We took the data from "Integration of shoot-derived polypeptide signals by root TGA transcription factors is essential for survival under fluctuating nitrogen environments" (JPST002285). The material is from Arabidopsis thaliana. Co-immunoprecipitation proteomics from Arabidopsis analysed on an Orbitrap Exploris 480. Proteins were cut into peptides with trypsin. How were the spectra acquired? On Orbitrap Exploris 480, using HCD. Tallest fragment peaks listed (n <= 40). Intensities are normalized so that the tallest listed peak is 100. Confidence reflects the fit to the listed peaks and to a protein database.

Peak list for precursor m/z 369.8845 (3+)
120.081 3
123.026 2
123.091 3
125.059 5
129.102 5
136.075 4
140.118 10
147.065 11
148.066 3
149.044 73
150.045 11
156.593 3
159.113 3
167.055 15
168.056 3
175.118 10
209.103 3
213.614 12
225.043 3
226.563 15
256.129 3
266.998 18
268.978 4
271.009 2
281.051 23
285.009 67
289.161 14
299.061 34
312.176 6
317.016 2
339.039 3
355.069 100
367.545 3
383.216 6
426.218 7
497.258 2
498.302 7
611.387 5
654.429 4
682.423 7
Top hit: LRVELAHGGR
Est. probability: 0.90
Theoretical neutral mass: 1106.6309 Da
Precursor error: +0.7 ppm
Precursor neutral mass: 1106.632 Da
Annotation:
  175.118 y1
  213.614 y4²⁺
  289.161 y3
  426.218 y4
  497.258 y5
  498.302 b4
  611.387 b5
  654.429 a6
  682.423 b6